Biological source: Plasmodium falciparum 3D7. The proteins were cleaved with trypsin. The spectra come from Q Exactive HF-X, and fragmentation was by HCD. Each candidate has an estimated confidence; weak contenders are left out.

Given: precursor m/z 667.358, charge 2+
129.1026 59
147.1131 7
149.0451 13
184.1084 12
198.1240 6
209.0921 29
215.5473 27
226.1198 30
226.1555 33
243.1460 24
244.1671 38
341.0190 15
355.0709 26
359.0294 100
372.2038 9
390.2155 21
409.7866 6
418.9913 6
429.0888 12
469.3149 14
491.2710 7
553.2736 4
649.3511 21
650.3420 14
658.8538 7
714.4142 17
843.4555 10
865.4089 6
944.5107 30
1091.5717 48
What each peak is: y1-H2O 129.10 | y10 1091.57 | y2 244.17 | y2-H2O 226.16 | b2-NH3 226.12 | y9 944.51 | b2 243.15 | b3 390.22 | y7 714.41 | y4 469.31 | y8 843.46 | b3-H2O 372.20 | b4 491.27 | y1 147.11 | p-NH3^2+ 658.85 | b8 865.41
Candidates:
1) NKFTEGSTPKPK (0.99)
Mods: none; Monoisotopic mass: 1332.7038 Da; Matched intensity: 55%; Backbone bonds with an ion: 7 of 11; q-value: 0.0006; Source protein: Ribosomal protein L37 (PF3D7_0706400, C0H4L5); Species: Plasmodium falciparum